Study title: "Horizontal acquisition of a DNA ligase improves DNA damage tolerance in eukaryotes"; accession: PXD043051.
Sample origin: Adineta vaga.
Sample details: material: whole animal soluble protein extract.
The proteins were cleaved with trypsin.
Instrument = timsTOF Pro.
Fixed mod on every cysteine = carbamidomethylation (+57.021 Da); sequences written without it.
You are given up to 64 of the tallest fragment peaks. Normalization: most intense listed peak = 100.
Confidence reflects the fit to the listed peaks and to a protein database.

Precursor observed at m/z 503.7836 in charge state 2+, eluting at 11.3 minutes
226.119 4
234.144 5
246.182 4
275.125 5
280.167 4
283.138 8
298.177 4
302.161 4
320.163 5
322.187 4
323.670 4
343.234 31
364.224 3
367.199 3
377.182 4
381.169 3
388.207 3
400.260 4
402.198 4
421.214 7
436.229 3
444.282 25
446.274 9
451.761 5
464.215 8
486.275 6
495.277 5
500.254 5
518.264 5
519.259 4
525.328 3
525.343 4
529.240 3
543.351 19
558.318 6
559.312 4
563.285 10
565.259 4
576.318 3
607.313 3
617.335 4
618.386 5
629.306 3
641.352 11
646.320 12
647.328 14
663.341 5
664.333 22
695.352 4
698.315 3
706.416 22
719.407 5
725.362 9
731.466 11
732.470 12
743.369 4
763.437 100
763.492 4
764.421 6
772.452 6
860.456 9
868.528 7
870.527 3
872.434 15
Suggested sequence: [Formyl]-SKGYVTPVK - 50% / S[Formyl]KGYVTPVK - 35%
Precursor neutral mass: 1005.553 Da
Peak identities for the first candidate: 226.12 b2-H2O, 246.18 y2, 280.17 int VTP-H2O, 283.14 b3-H2O, 298.18 int VTP, 320.16 int GYV, 343.23 y3, 444.28 y4, 446.27 y8++, 464.22 b4, 525.34 y5-H2O, 543.35 y5, 563.29 b5, 646.32 b6-H2O, 664.33 b6, 706.42 y6, 743.37 b7-H2O, 763.44 y7, 860.46 b8